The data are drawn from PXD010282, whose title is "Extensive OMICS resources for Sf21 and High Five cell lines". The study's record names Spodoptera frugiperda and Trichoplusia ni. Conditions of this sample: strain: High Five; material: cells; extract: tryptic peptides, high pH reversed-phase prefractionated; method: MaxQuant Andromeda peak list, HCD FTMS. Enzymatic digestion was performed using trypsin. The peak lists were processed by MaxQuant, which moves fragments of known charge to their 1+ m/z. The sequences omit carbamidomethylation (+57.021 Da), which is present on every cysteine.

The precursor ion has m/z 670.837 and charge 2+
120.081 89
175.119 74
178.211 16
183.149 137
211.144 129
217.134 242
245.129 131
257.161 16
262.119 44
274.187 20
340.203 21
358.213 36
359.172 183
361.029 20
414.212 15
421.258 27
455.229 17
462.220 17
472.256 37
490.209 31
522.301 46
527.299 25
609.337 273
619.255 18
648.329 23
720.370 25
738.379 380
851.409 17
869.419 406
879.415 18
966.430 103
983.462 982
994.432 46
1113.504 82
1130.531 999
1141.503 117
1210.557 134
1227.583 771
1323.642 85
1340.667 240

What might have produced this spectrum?
LPFNMESTFVR
Confidence: 99%

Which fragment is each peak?
imm. F at 120.081 | y1 at 175.119 | a2 at 183.149 | b2 at 211.144 | int. PF-28 at 217.134 | int. PF at 245.129 | y2-17 at 257.161 | int. FN at 262.119 | y2 at 274.187 | b3-18 at 340.203 | b3 at 358.213 | int. PFN at 359.172 | y3 at 421.258 | b4-17 at 455.229 | b4 at 472.256 | int. PFNM at 490.209 | y4 at 522.301 | y5 at 609.337 | int. PFNME at 619.255 | y6-18 at 720.370 | y6 at 738.379 | y7-18 at 851.409 | y7 at 869.419 | y8-17 at 966.430 | y8 at 983.462 | y9-17 at 1113.504 | y9 at 1130.531 | y10-17 at 1210.557 | y10 at 1227.583 | p at 1340.667

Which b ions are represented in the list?
b2, b3 and b4.

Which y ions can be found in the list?
y1, y2, y3, y4, y5, y6, y7, y8, y9 and y10.

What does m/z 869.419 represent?
Ion y7 is the peak at m/z 869.419: the last 7 residues (MESTFVR), charge 1+.